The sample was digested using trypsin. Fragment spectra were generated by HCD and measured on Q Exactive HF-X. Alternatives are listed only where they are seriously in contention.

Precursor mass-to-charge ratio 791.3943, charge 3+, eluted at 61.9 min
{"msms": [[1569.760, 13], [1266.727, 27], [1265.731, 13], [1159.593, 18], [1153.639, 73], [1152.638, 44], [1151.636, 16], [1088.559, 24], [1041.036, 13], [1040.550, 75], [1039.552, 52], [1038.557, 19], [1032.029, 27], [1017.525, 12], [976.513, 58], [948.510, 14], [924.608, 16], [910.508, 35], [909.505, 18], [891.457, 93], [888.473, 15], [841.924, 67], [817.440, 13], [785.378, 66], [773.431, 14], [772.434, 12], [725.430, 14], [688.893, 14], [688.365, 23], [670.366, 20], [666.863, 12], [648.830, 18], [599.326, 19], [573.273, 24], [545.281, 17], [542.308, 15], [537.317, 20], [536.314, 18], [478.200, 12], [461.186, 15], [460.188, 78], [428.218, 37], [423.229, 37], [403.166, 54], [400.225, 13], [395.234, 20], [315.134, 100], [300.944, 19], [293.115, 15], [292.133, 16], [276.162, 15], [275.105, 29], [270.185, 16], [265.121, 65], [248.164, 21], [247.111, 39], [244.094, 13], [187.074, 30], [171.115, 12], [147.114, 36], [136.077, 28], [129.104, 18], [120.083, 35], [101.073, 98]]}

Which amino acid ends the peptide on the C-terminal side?
K, lysine.

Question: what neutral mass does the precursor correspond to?
The calculation (m/z − 1.00728) × 3 returns 2371.161 Da.

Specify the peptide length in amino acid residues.
22 residues long.

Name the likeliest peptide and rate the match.
EYQGIVIGTDHAAEAFAGFFTK [highly likely, 90%]

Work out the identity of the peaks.
Q immonium	101.073
F immonium	120.083
y1-H2O	129.104
Y immonium	136.077
y1	147.114
internal GI	171.115
y2	248.164
a2	265.121
internal GIV	270.185
b2-H2O	275.105
internal YQ	292.133
b2	293.115
y3	395.234
b3-H2O	403.166
b4-H2O	460.188
b4	478.200
y4	542.308
b5-H2O	573.273
y5	599.326
y12 2+	648.830
y6	670.366
y15 2+	785.378
y7	817.440
y16 2+	841.924
y8	888.473
y17 2+	891.457
y19 2+	976.513
y9	1017.525
y20-NH3 2+	1032.029
y20 2+	1040.550
y10	1088.559
y11	1159.593
y15	1569.760

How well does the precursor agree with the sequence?
Against the calculated m/z of 791.3901, the error is +5.3 ppm.

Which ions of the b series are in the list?
b2 and b4.

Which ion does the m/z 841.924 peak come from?
What appears at m/z 841.924 is y16 2+, namely the last 16 residues (IGTDHAAEAFAGFFTK), charge 2+.

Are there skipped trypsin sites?
None.